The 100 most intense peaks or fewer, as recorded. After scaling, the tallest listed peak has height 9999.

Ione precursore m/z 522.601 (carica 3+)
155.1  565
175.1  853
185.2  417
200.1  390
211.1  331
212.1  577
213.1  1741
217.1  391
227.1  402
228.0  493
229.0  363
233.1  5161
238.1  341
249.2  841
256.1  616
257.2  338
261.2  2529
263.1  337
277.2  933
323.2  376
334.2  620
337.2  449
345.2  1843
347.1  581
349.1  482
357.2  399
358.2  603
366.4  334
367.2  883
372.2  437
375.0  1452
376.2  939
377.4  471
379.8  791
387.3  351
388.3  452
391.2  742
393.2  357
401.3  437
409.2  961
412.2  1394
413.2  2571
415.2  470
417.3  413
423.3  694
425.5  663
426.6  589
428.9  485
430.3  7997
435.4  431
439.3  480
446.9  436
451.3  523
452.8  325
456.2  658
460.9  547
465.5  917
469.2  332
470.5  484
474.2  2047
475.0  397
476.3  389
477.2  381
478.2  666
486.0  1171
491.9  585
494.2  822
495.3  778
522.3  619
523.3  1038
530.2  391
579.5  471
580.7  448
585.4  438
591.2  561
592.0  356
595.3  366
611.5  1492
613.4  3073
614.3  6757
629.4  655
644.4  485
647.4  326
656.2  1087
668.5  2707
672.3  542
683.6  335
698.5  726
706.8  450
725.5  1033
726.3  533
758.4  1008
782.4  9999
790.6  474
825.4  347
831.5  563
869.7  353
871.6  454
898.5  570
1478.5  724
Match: GPTEYFLFHVAER
Reliability: fairly high, 90%
Theoretical neutral mass: 1564.7674 Da
Source protein: Eukaryotic translation initiation factor eIF2A family protein (CGC20_37435, A0A3S7WUM3)
Position in protein: 414-426
Species: Leishmania donovani
Precursor neutral mass: 1564.781 Da
Order not shown by the fragments: G1-P2, E4-F6, A11-E12
Ions assigned: y1 (175.1) | y3 (375.0) | y4 (474.2) | y5 (611.5) | y6 (758.4) | y6^2 (379.8) | y7 (871.6) | y10^2 (656.2) | b2 (155.1) | b3 (256.1) | b8^2 (478.2) | y3-NH3 (358.2) | y4-H2O (456.2) | b4-H2O (367.2) | b5-H2O (530.2) | a3 (228.0)

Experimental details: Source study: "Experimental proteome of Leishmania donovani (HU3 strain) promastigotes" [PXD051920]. The sample was obtained from Leishmania donovani. Sample conditions: strain: HU3; material: promastigote cells; time: mid-logarithmic growth phase; medium: RPMI with 10% fetal bovine serum and hemin. Digestion protease: trypsin. Recorded on LTQ Orbitrap Velos. Fragment masses are of low resolution, good to about 0.5 m/z.